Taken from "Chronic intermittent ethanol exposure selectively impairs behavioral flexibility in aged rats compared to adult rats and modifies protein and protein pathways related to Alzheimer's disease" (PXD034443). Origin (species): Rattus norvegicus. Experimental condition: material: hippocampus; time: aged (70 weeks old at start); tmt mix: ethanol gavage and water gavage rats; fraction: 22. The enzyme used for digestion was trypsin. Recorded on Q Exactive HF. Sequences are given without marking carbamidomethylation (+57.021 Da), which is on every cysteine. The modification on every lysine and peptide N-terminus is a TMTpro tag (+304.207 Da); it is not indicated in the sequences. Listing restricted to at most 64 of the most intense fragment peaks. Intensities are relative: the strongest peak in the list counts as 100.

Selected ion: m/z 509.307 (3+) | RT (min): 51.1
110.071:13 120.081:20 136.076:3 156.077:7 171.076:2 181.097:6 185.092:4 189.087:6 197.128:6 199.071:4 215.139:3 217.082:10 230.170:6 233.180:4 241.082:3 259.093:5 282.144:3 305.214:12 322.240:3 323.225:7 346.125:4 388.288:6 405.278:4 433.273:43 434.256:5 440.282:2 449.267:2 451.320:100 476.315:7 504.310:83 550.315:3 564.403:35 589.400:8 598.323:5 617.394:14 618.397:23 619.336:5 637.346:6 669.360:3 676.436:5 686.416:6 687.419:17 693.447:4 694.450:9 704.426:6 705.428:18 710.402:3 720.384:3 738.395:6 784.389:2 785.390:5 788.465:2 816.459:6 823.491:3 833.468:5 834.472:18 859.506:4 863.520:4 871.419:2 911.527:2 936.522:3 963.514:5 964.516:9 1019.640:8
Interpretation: QALSEEIK (99%)
Modified residues: only the fixed ones
Elemental formula: C55[13C]14H118N12[15N]4O21
Theoretical neutral mass: 1524.9009 Da
Backbone bonds with an ion: 7 of 7
Source protein: Guanylate kinase (Guk1, A6HEY0)
Organism: Rattus norvegicus
Neutral mass: 1524.899 Da
Peaks accounted for:
  451.320 y1
  564.403 y2
  693.447 y3
  433.273 b1
  504.310 b2
  617.394 b3
  704.426 b4
  833.468 b5
  686.416 b4-H2O
  405.278 a1
  476.315 a2
  589.400 a3
  676.436 a4
  189.087 int(SE-CO)
  199.071 int(SE-H2O)
  217.082 int(SE)
  241.082 int(EE-H2O)
  259.093 int(EE)
  346.125 int(SEE)
  305.214 whole tag